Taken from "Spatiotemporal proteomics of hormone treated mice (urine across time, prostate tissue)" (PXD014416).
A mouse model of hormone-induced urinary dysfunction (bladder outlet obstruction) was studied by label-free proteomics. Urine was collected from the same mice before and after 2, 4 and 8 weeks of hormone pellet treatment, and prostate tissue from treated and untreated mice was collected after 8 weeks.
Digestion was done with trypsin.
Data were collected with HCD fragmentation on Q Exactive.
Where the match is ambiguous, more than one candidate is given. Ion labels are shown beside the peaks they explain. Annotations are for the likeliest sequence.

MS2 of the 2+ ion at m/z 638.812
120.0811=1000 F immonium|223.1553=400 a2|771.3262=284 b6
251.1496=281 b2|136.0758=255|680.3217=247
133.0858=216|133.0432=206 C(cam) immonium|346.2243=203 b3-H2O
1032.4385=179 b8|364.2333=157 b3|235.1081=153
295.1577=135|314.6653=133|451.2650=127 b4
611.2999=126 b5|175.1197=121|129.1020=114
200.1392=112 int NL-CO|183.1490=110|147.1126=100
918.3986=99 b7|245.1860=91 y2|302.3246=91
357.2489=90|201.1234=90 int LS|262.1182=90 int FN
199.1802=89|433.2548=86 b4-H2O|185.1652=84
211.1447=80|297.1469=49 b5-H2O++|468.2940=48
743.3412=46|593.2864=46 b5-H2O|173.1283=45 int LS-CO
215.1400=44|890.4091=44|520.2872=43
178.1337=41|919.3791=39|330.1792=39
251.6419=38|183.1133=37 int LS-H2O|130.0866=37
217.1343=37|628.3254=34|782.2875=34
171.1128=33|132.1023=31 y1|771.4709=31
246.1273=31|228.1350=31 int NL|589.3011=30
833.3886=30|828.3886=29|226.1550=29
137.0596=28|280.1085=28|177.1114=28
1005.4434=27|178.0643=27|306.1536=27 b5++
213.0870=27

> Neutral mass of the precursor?
Result 1275.609 Da; calc: (m/z − 1.00728) × 2.

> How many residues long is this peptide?
10 amino acid residues.

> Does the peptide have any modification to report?
Yes. To report: carbamidomethylation on C5 and carbamidomethylation on C6.

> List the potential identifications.
1. HILSC(cam)C(cam)FNLL | high

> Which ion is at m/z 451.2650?
The peak at m/z 451.2650 is b4: the first 4 residues (HILS), charge 1+.

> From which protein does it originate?
Protein-glutamine gamma-glutamyltransferase 4 (Tgm4, Q8BZH1), residues 177 to 186.

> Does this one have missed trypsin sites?
There are none.